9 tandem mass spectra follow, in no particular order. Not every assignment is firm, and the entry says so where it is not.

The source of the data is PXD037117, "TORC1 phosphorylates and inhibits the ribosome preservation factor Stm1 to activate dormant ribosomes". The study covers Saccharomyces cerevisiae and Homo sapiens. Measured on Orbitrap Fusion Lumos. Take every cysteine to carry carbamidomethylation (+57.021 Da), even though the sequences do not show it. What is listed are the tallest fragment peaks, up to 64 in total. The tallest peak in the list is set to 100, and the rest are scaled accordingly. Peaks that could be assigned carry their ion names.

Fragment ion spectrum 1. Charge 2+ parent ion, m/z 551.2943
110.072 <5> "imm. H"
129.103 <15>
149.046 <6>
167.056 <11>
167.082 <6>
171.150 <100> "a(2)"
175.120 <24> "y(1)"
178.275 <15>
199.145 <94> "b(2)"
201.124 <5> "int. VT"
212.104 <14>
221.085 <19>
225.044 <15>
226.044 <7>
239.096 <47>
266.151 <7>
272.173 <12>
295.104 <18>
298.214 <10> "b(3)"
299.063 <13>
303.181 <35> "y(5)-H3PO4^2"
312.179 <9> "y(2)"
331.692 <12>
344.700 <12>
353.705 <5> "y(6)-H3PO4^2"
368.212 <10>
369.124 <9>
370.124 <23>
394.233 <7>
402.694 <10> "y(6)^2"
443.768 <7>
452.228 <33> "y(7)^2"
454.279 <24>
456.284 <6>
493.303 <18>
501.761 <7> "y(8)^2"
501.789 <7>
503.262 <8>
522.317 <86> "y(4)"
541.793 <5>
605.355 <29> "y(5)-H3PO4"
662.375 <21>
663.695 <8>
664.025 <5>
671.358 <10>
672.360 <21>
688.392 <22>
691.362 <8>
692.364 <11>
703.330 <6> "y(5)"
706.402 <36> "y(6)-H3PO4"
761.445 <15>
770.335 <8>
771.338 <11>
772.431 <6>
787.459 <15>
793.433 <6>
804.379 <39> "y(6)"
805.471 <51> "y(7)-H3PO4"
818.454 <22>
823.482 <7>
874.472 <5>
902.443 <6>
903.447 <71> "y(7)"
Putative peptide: VVVTT[Phospho]PLHR - 99%
Share of listed intensity explained: 54%

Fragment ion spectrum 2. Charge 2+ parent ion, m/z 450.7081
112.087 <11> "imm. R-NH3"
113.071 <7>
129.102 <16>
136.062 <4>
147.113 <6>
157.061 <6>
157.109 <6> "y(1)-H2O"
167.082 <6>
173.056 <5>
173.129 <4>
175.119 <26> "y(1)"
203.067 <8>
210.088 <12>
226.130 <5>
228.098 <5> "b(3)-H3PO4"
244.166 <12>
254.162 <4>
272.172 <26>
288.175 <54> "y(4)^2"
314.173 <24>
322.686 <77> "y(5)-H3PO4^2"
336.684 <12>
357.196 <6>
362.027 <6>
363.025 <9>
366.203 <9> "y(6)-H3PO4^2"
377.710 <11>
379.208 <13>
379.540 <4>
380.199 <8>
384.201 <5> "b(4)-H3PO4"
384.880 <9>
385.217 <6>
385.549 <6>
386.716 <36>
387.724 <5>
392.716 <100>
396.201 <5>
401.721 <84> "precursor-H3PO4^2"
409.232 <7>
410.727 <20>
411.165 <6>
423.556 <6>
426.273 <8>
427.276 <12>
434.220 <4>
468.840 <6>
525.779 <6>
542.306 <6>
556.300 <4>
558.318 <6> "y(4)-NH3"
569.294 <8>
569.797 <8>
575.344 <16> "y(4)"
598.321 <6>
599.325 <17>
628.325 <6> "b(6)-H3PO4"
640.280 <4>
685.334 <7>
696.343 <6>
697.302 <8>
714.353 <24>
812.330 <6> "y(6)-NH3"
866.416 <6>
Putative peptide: ASS[Phospho]RPFR - 98%
Share of listed intensity explained: 35%

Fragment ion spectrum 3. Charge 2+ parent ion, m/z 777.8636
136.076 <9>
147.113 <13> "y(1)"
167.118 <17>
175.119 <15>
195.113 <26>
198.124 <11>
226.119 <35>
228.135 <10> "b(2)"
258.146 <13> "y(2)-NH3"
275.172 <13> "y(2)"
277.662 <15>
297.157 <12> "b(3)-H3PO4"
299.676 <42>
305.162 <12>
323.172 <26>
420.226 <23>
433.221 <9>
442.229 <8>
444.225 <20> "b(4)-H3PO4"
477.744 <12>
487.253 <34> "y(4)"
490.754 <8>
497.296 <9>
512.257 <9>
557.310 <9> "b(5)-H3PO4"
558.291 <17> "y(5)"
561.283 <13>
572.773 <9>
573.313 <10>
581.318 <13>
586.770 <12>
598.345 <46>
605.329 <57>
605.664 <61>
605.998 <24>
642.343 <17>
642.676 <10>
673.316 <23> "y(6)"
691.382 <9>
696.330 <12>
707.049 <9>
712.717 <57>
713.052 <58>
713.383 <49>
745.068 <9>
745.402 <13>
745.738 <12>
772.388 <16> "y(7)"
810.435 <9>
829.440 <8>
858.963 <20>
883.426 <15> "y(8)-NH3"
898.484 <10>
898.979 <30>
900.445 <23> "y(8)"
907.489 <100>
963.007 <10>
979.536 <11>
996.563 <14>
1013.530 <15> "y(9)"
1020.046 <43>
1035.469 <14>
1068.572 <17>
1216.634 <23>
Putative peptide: LNS[Phospho]FIQVDAPDQK - 99%
Share of listed intensity explained: 17%

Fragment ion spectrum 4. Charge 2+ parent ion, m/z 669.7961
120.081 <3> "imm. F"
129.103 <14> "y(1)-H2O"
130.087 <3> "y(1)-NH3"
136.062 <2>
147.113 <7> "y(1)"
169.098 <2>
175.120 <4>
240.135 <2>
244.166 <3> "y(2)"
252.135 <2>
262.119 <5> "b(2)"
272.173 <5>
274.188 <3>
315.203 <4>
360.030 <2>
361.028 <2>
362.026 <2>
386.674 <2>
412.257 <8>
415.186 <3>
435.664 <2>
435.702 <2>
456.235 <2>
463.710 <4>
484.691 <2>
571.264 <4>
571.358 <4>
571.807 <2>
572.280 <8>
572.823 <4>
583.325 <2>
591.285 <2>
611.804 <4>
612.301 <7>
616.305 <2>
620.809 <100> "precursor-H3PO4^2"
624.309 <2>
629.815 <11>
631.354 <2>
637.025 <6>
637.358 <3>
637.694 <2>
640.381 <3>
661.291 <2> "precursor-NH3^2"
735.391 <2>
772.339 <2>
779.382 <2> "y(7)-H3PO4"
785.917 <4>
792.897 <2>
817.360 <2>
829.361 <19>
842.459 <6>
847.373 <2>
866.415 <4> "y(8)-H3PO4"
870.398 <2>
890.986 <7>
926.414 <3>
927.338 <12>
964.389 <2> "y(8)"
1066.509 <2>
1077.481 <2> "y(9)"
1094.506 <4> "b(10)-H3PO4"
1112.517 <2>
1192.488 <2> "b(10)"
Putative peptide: FNISSHNQS[Phospho]PK - 70%; FNISS[Phospho]HNQSPK - 20%; FNIS[Phospho]SHNQSPK - 10%

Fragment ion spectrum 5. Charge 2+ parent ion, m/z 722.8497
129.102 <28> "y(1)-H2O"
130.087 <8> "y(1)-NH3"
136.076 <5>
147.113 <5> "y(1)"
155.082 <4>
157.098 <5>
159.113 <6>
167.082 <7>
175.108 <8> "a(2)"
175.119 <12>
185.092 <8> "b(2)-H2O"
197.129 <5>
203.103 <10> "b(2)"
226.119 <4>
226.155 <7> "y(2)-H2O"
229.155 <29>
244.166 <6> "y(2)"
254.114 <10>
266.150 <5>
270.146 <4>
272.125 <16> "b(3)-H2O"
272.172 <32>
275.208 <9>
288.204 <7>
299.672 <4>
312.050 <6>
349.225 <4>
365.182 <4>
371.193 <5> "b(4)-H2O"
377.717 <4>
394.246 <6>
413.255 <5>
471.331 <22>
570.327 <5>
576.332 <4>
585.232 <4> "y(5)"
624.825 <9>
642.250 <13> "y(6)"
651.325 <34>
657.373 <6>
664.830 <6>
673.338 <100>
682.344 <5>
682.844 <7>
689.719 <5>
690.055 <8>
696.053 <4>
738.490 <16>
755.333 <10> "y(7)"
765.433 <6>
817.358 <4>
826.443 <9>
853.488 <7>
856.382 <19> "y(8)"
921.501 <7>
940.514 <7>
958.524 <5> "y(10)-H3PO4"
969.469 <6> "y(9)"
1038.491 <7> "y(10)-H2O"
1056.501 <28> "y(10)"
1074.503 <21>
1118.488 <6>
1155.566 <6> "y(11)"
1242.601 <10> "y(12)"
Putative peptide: TTSVSLTIGSSS[Phospho]PK - 70%; TTSVSLTIGSS[Phospho]SPK - 15%; TTSVSLTIGS[Phospho]SSPK - 15%

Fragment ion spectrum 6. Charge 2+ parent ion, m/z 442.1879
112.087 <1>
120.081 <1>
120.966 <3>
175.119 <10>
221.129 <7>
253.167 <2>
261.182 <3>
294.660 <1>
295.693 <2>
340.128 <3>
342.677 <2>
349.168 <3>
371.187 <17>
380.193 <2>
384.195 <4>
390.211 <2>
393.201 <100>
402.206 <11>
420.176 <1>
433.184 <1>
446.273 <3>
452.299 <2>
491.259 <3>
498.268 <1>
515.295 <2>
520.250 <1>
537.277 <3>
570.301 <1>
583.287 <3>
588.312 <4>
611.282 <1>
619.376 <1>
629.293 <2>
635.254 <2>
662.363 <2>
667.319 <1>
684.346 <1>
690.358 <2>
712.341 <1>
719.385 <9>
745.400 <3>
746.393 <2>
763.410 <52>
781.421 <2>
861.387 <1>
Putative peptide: no peptide assigned

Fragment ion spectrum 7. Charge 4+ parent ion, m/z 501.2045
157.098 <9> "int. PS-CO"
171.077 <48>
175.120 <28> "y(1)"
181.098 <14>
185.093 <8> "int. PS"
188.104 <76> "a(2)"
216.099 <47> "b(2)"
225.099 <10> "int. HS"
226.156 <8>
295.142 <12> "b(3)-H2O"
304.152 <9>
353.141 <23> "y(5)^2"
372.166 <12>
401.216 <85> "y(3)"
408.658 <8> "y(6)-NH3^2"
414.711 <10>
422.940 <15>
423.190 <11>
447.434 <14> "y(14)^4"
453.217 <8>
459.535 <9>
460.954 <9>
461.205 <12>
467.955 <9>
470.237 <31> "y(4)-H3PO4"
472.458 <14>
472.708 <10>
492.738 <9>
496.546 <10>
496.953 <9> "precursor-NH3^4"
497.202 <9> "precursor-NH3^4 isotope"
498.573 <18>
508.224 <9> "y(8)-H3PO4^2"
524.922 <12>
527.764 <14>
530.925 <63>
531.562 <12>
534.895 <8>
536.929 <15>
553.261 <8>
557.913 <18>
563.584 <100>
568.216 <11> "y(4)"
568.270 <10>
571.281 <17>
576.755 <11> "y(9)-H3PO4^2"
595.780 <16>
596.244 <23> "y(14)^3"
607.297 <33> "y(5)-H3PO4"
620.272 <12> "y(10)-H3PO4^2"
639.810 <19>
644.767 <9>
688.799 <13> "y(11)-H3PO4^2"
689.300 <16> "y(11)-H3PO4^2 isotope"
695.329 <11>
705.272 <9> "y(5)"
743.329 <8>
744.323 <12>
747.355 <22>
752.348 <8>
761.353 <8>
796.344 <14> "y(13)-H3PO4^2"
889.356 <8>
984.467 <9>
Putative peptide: NTPSQHSHS[Phospho]IQHS[Phospho]PER - 98%
Share of listed intensity explained: 45%

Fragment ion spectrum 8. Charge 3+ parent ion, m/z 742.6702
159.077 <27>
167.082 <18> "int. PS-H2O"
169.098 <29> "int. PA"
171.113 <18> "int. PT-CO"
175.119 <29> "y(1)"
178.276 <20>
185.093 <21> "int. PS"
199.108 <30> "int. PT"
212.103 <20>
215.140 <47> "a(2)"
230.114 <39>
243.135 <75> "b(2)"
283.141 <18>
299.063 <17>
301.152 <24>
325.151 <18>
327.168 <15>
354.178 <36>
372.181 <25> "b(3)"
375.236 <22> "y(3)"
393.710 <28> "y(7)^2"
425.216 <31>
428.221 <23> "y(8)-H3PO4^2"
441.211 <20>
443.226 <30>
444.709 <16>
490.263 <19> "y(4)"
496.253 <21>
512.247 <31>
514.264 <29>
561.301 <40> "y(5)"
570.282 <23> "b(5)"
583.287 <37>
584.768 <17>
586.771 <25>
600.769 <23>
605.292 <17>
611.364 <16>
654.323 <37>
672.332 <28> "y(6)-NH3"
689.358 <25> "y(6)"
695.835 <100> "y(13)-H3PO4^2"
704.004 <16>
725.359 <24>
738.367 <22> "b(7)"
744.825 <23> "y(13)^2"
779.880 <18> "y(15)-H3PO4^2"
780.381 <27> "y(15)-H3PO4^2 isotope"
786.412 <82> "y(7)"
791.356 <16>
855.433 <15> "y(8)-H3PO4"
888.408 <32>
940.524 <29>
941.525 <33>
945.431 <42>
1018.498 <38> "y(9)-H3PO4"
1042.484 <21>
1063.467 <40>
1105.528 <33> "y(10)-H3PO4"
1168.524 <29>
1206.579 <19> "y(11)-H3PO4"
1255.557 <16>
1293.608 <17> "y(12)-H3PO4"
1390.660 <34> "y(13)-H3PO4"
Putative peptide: LEEPTPAPSTSYS[Phospho]PQADSLR - 99%
Share of listed intensity explained: 51%

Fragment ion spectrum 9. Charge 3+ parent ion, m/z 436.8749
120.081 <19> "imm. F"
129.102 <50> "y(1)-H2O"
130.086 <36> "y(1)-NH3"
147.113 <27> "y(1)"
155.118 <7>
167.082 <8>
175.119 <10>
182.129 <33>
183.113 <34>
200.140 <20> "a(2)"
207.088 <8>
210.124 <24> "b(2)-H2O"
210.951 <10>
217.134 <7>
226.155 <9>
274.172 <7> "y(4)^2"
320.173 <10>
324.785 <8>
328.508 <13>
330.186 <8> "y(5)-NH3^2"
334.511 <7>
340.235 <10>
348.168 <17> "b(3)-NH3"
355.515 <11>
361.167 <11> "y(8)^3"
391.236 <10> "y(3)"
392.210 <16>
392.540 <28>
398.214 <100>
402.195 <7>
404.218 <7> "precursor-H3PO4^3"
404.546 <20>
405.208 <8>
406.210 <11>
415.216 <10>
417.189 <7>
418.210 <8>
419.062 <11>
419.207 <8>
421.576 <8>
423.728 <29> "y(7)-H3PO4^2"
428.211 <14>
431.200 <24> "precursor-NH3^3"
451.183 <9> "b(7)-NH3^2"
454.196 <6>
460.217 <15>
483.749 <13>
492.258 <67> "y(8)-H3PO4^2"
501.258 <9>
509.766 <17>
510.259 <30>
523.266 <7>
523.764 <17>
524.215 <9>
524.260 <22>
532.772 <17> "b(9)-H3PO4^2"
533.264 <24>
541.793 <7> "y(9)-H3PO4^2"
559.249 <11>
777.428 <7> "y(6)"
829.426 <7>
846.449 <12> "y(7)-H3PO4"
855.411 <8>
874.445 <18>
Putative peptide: QVHS[Phospho]TERPFK - 95%
Share of listed intensity explained: 38%